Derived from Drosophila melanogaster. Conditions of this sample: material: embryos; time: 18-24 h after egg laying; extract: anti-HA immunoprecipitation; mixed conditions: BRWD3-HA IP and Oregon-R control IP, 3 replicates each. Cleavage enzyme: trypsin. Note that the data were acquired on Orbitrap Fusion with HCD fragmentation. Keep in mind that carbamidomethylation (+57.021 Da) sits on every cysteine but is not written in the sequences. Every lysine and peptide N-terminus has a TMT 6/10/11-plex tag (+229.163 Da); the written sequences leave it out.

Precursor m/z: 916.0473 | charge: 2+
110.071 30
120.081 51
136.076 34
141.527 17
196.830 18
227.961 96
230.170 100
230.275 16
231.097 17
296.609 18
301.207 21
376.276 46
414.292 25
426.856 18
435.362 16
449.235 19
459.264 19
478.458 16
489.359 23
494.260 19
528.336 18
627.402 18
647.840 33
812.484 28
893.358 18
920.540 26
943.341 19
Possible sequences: {"AINVNAVVNSLMK": 0.98}
Theoretical neutral mass: 1830.0803 Da | Error: -0.1 ppm | Protein match: Signal recognition particle receptor subunit alpha homolog (SrpRalpha, Q9U5L1) | Protein positions: 602-614 | Protein's organism: Drosophila melanogaster | Measured neutral mass: 1830.080 Da | Residues the ladder does not order: N5-A6, V8-M12
Annotation: {"376.276": "y1", "920.540": "y6", "301.207": "b1", "414.292": "b2", "528.336": "b3", "627.402": "b4", "812.484": "b6", "230.170": "tag ion"}